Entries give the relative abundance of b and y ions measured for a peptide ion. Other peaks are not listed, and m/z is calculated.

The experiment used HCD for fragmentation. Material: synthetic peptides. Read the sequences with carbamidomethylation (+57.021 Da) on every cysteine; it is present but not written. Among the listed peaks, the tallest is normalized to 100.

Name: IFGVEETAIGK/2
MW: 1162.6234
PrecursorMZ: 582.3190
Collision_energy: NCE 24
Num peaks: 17
147.113 1 y1+
204.134 9 y2+
261.160 38 b2+
317.218 2 y3+
318.181 14 b3+
388.255 2 y4+
417.250 7 b4+
489.303 3 y5+
525.777 23 y10++
546.292 2 b5+
618.346 7 y6+
747.388 32 y7+
846.457 7 y8+
847.420 3 b8+
903.478 100 y9+
960.504 2 b9+
1050.547 20 y10+

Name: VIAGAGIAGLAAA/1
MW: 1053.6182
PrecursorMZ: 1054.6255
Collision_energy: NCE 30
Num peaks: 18
161.092 2 y2+
213.160 7 b2+
232.129 2 y3+
284.197 6 b3+
341.218 21 b4+
412.255 36 b5+
469.277 100 b6+
473.272 5 y6+
582.361 50 b7+
586.356 3 y7+
643.377 3 y8+
653.398 32 b8+
710.420 54 b9+
771.436 2 y10+
823.504 21 b10+
842.473 4 y11+
894.541 11 b11+
965.578 2 b12+

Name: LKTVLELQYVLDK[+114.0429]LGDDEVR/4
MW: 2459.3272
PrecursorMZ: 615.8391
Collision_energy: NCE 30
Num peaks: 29
175.119 8 y1+
242.186 7 b2+
274.187 12 y2+
342.718 4 b6++
399.260 5 b7++
402.198 6 y7++
403.230 8 y3+
442.302 7 b4+
463.289 5 b8++
518.257 15 y4+
523.267 16 y8++
555.386 9 b5+
580.781 25 y9++
633.284 11 y5+
637.323 64 y10++
684.429 37 b6+
686.857 35 y11++
690.305 100 y6+
768.389 49 y12++
797.513 21 b7+
803.389 42 y7+
832.418 6 y13++
888.960 4 y14++
925.572 22 b8+
953.481 4 y15++
1045.527 14 y8+
1088.635 10 b9+
1160.554 18 y9+
1273.638 10 y10+

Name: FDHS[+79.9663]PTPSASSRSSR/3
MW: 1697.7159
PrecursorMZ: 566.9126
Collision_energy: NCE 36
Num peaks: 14
175.119 6 y1+
296.662 1 y5++
349.183 4 y3+
375.696 2 y7++
400.162 9 b3+
419.212 2 y8++
467.739 28 y9++
518.263 11 y10++
566.789 100 y11++
650.288 3 y12++
679.348 2 y6+
718.818 1 y13++
837.417 2 y8+
934.470 7 y9+

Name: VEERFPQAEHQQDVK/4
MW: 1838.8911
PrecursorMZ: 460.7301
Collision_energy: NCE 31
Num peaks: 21
147.113 49 y1+
229.118 16 b2+
246.181 100 y2+
361.208 3 y3+
377.696 10 y6++
477.736 3 y8++
489.267 6 y4+
494.920 1 y12+++
514.262 5 b4+
537.934 16 y13+++
580.948 32 y14+++
590.291 5 y10++
612.294 3 b10++
617.325 10 y5+
661.330 6 b5+
663.826 1 y11++
754.384 14 y6+
797.866 5 b13++
883.427 6 y7+
954.464 7 y8+
1086.521 1 b9+

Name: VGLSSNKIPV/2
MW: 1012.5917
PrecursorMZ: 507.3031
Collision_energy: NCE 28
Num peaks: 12
157.097 4 b2+
215.139 100 y2+
270.181 4 b3+
328.223 1 y3+
357.213 2 b4+
448.764 1 b9++
558.288 1 b6+
657.393 3 y6+
686.383 13 b7+
744.425 6 y7+
799.467 49 b8+
914.531 4 y9+

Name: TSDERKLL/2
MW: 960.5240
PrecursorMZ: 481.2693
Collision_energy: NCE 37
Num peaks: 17
132.102 13 y1+
189.087 31 b2+
245.186 12 y2+
304.114 4 b3+
329.716 16 y5++
359.180 4 b6++
373.281 5 y3+
387.229 9 y6++
415.722 40 b7++
430.745 39 y7++
529.382 19 y4+
589.258 5 b5+
658.425 72 y5+
717.353 46 b6+
773.452 100 y6+
830.437 9 b7+
860.484 71 y7+